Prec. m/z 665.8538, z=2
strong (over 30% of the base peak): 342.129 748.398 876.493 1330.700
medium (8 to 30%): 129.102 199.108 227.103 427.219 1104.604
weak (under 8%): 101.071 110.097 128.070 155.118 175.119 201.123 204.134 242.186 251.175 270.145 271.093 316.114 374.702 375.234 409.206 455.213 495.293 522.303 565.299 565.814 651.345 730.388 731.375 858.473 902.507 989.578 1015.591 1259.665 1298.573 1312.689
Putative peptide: [Delta:H(2)C(2)]-AEDIKPEFSIR
Assignment confidence: highly likely, 85%
PTMs: an acetaldehyde adduct on the N-terminus
Theoretical neutral mass: 1329.6929 Da
Precursor error: +0.1 ppm
Cleavages seen: 8 of 10
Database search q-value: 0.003
Taxon: Candidatus Nitrosocaldus
Observed mass: 1329.693 Da
Interpreted peaks:
175.12 y1
199.11 a2
201.12 internal SI
227.10 b2
242.19 internal IK
342.13 b3
374.70 y6²⁺
375.23 y3
427.22 a4
455.21 b4
495.29 y8²⁺
522.30 y4
565.30 b5-H2O
651.35 y5
730.39 y6-H2O
731.38 y6-NH3
748.40 y6
876.49 y7
989.58 y8
1104.60 y9
1330.70 prec

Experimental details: Taxonomy: Candidatus Nitrosocaldus cavascurensis. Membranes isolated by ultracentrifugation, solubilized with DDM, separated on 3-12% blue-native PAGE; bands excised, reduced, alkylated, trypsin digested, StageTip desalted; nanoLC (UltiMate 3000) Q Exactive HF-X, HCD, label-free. The sample: material: cell membrane fraction; medium: freshwater medium with 1 mM ammonium chloride and 1 mM pyruvate; setting: bioreactor batch culture at 68 °C, pH 7.0; extract: n-dodecyl-beta-D-maltoside solubilized membrane proteins, blue-native PAGE gel bands. Proteolysis: trypsin. Note that fragments of known charge are reported as if singly charged.